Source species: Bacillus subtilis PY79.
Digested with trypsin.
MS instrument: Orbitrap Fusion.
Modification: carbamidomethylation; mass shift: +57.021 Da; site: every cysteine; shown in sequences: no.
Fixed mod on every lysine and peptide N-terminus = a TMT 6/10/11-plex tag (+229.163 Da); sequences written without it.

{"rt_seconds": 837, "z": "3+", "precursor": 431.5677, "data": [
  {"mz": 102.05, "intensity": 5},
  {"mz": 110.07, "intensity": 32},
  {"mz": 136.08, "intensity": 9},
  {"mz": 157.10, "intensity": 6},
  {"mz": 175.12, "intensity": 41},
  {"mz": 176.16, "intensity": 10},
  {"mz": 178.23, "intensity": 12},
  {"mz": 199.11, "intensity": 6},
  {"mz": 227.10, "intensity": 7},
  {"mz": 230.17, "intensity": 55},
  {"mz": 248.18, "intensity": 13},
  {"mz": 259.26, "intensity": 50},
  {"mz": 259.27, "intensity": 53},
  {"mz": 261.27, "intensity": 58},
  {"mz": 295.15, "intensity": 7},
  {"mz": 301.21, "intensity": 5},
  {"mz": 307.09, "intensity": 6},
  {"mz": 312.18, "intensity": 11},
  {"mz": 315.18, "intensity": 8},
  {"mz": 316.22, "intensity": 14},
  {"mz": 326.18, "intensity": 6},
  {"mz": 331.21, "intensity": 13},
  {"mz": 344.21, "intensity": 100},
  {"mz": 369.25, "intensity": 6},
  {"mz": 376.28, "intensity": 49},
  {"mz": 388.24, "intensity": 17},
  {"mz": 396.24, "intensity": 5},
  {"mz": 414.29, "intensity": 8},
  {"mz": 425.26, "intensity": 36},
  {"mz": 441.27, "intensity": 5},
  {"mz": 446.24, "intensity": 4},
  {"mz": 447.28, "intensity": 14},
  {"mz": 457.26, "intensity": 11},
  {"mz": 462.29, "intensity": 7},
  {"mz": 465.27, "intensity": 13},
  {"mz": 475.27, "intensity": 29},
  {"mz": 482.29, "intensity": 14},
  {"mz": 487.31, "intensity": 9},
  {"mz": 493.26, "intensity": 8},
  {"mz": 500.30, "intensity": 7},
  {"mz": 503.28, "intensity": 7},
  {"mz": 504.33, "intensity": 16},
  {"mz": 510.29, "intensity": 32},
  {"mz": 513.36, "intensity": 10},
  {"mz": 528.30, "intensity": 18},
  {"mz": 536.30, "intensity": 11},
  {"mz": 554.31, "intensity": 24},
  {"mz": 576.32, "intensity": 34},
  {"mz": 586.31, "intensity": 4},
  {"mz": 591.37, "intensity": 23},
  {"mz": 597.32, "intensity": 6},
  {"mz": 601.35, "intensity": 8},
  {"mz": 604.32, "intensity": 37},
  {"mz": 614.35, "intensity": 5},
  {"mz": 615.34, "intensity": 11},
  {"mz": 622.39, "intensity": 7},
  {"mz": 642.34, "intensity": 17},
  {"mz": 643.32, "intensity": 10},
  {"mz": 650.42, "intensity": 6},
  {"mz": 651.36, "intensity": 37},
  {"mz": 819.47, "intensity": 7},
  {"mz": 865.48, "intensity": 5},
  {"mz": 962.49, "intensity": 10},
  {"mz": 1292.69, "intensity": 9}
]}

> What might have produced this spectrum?
NPSNPEIHR, 0.99

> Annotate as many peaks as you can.
imm E = 102.05, imm H = 110.07, y1 = 175.12, intact tag = 230.17, y2-NH3 = 295.15, y2 = 312.18, a1 = 316.22, y5²⁺ = 326.18, b1 = 344.21, y3 = 425.26, b2 = 441.27, a3 = 500.30, b3-H2O = 510.29, b3 = 528.30, y4-H2O = 536.30, y4 = 554.31, a4 = 614.35, b4 = 642.34, y5 = 651.36, parent = 1292.69

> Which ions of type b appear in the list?
b1, b2, b3 and b4.

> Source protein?
Cysteine synthase (cysK, P37887), residues 147 to 155.

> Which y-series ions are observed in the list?
y1, y2, y3, y4 and y5.

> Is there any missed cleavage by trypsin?
Zero.